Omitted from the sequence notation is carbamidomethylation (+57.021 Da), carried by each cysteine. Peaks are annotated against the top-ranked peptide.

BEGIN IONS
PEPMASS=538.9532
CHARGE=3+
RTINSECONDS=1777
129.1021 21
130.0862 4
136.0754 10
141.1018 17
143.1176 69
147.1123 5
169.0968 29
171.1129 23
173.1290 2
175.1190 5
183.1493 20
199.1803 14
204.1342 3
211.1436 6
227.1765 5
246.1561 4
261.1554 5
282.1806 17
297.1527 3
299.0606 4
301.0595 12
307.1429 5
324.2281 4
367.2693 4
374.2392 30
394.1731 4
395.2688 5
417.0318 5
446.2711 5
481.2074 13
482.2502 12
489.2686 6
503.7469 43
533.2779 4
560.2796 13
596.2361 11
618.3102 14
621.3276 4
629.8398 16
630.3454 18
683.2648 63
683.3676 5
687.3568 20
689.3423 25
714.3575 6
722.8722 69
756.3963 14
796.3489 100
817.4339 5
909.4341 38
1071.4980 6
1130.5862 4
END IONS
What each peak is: y1-18 (129.1021); y1-17 (130.0862); a2 (143.1176); y1 (147.1123); b2 (171.1129); y2 (204.1342); y3 (261.1554); y4 (374.2392); y14(3+) (482.2502); y5 (489.2686); parent-17(3+) (533.2779); y6 (618.3102); y12-17(2+) (621.3276); y12(2+) (629.8398); y12(2+)+i (630.3454); y13(2+) (687.3568); y7 (689.3423); y14-17(2+) (714.3575); y14(2+) (722.8722); y8 (817.4339); y11 (1130.5862)
Match: GIADKAQNKAEDLGGK
Reliability: firm
Modifications: none; Theoretical neutral mass: 1613.8373 Da; Mass error: +0.3 ppm; Share of listed intensity explained: 43%; Observed mass: 1613.838 Da; Order not shown by the fragments: G1-I2, A6-N8

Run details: The proteins had been digested by trypsin. Instrument: Q Exactive, HCD.